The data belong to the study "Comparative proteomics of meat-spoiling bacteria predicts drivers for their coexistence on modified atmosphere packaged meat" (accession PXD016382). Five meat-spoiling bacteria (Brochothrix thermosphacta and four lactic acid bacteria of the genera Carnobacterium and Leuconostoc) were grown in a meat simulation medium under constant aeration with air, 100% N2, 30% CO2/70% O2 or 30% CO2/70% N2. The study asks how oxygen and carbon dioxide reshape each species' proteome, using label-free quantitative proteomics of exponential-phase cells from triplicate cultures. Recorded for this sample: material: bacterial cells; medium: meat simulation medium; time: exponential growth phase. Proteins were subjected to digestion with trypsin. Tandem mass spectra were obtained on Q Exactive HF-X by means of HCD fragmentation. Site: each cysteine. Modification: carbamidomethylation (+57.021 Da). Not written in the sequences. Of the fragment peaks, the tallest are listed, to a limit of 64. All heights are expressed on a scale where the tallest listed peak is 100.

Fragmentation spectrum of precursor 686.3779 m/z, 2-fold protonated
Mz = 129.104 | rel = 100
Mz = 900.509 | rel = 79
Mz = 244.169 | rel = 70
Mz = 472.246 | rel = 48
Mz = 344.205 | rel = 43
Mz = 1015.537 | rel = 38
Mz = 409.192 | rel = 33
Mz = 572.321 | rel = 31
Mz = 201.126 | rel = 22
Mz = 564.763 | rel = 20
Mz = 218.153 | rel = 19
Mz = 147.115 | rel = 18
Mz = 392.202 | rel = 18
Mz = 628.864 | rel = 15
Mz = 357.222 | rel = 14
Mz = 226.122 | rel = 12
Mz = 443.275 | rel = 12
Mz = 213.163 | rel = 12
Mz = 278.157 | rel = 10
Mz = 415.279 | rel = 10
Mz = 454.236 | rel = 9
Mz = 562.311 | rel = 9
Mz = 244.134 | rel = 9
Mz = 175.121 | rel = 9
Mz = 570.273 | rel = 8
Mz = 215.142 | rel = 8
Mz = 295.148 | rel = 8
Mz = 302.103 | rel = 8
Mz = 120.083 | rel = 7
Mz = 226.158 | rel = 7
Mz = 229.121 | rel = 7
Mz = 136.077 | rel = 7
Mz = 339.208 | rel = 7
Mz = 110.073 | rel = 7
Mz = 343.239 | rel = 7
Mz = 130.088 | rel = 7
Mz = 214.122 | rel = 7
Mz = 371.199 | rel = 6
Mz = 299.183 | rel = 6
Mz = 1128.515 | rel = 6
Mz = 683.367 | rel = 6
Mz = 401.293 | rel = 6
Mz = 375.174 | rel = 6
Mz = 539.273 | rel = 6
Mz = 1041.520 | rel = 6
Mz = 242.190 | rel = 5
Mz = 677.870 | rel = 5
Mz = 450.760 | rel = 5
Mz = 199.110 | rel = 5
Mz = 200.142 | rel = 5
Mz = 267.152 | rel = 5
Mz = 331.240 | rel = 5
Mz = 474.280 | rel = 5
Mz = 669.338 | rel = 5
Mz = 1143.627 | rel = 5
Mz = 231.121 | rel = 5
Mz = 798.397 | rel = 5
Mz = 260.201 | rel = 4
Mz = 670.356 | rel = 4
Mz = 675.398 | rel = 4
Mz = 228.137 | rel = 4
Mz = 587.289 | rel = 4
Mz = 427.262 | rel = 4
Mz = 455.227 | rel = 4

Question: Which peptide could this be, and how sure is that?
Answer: DLKDPQICAIAK
Certainty: 0.99
Could also be: none

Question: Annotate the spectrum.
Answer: 129.104 [y1-H2O]; 900.509 [y8]; 472.246 [b4]; 1015.537 [y9]; 572.321 [y10++]; 201.126 [a2]; 218.153 [y2]; 147.115 [y1]; 628.864 [y11++]; 357.222 [b3]; 454.236 [b4-H2O]; 562.311 [y5]; 229.121 [b2]; 339.208 [b3-H2O]; 130.088 [y1-NH3]; 683.367 [PQICAI internal]; 1041.520 [b9]; 677.870 [precursor-NH3++]; 450.760 [y8++]; 200.142 [y2-H2O]; 331.240 [y3]; 1143.627 [y10]; 675.398 [y6]

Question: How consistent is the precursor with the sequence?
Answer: Compared with the calculated m/z (686.3687), the error amounts to +13.4 ppm.